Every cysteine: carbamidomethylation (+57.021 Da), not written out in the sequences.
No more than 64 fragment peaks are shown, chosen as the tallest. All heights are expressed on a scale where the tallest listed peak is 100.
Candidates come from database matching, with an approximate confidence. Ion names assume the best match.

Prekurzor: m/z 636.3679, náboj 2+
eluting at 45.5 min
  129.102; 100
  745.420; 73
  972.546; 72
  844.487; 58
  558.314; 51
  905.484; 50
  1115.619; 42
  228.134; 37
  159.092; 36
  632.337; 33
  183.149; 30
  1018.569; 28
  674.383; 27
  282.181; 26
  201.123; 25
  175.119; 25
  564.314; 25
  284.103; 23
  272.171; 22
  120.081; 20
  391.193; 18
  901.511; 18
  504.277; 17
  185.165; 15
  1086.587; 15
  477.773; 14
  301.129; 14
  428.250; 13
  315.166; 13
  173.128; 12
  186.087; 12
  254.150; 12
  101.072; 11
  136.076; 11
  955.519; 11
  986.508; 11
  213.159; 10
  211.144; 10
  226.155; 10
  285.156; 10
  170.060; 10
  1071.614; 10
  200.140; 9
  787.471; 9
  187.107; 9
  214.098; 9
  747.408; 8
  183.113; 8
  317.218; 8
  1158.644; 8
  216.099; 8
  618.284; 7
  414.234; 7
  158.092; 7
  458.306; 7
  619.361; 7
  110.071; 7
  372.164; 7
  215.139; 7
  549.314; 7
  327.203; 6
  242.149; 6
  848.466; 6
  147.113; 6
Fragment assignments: y1 at 175.119, y3 at 391.193, y4 at 504.277, y5 at 632.337, y6 at 745.420, y7 at 844.487, y8 at 972.546, y9 at 1071.614, y10 at 1158.644, b2 at 201.123, b4 at 428.250, y1-NH3 at 158.092, y7-NH3^2 at 414.234, y8-NH3 at 955.519, y8-H2O^2 at 477.773, b2-H2O at 183.113, b3-H2O at 282.181, a2 at 173.128, int. SVQ at 315.166, int. VQV at 327.203, imm. Q at 101.072
Candidate sequences:
#1 LSVQVIQLSER [99%]
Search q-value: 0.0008; Protein match: Paramyosin (PSYICH_LOCUS13448, A0A9P0GES1); Location: 67-77; Organism: Psylliodes chrysocephalus; Measured neutral mass: 1270.721 Da; Specificity: one end was not made by the enzyme

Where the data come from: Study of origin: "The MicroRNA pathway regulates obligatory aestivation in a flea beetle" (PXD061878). The sample material stems from Psylliodes chrysocephalus. Conditions of this sample: material: whole body, adult females (pool of 4). Enzyme used for proteolysis: trypsin. The spectra come from Q Exactive, and fragmentation was by HCD.